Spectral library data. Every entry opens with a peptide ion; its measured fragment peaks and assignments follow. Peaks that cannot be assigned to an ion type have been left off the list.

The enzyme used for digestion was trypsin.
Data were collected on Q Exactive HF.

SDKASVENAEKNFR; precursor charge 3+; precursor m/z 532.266
120.081(60) <imm. F> / 175.072(31) <a_2> / 175.119(100) <y_1> / 313.152(22) <b_3-H2O>
322.189(19) <y_2> / 384.188(30) <b_4-H2O> / 436.230(34) <y_3> / 504.252(64) <y_8(2+)>
564.326(58) <y_4> / 693.365(43) <y_5> / 764.403(51) <y_6> / 878.443(51) <y_7>
1007.483(43) <y_8>
Match confidence: near certain